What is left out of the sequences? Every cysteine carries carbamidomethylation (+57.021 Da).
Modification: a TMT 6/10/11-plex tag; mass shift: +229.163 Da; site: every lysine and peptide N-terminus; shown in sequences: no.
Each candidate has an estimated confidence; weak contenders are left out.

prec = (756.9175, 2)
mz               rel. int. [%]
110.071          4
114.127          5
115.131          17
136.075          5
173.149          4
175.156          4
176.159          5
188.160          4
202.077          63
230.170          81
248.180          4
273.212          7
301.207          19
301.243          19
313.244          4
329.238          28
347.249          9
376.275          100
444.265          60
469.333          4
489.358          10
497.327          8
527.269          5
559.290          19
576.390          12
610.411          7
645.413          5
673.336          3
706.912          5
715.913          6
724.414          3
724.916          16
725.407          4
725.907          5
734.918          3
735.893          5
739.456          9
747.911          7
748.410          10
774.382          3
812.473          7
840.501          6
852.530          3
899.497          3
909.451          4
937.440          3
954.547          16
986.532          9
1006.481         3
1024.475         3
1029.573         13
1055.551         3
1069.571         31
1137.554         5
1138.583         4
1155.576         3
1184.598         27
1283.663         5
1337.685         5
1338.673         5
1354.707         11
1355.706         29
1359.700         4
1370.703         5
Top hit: VN(deam)DNTYSLK, confident
PTMs: deamidation on N2 | Calculated mass: 1511.8237 Da | Matched intensity: 58% | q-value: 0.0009 | Neutral mass: 1511.820 Da
Annotated peaks:
- 136.075: imm(Y)
- 230.170: tag ion
- 301.243: a1
- 329.238: b1
- 376.275: y1
- 444.265: b2
- 489.358: y2
- 559.290: b3
- 576.390: y3
- 673.336: b4
- 739.456: y4
- 747.911: parent-H2O²⁺
- 748.410: parent-NH3²⁺
- 774.382: b5
- 840.501: y5
- 909.451: a6
- 937.440: b6
- 954.547: y6
- 1024.475: b7
- 1069.571: y7
- 1137.554: b8
- 1184.598: y8

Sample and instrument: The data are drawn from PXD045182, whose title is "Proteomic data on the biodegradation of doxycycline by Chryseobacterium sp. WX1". Source species: Chryseobacterium sp. P567. Sample details: strain: WX1; material: cells; time: 24 h; medium: doxycycline degradation medium. Enzymatic digestion was performed using trypsin. Fragmentation by HCD; spectra measured on Orbitrap Exploris 480.